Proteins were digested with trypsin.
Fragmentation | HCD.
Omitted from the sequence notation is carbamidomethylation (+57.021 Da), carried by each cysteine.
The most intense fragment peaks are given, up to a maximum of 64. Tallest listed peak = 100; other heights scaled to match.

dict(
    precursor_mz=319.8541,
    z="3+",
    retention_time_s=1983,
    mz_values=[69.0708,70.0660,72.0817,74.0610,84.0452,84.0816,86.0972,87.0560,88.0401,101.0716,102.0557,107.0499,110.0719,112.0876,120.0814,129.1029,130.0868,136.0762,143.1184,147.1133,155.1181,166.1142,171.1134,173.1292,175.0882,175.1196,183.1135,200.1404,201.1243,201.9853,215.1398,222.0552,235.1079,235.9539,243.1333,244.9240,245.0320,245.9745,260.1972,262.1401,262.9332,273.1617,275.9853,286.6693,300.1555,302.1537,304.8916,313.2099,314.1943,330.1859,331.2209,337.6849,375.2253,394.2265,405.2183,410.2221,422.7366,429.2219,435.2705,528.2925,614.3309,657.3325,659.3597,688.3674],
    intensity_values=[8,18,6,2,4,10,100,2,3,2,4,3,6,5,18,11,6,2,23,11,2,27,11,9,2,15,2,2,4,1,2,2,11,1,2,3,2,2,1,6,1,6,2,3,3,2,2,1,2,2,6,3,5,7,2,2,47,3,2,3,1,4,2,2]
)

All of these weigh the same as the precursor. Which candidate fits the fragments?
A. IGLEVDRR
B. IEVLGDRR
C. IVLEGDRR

A; IGLEVDRR. Looking at matched b and y ions, we get 8 for A, 5 for B and 4 for C.

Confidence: high, 99%
Assigned peaks: 72.0817 (imm. V) | 84.0452 (imm. E-18) | 86.0972 (imm. L/I) | 88.0401 (imm. D) | 102.0557 (imm. E) | 112.0876 (imm. R-17) | 143.1184 (a(2)) | 166.1142 (y(2)^2) | 171.1134 (b(2)) | 175.1196 (y(1)) | 215.1398 (int(LE-28)) | 243.1333 (int(LE)) | 273.1617 (y(4)^2) | 300.1555 (int(GLE)) | 313.2099 (y(2)-18) | 314.1943 (y(2)-17) | 331.2209 (y(2)) | 337.6849 (y(5)^2) | 394.2265 (y(6)^2) | 422.7366 (y(7)^2) | 429.2219 (y(3)-17) | 528.2925 (y(4)-17) | 657.3325 (y(5)-17)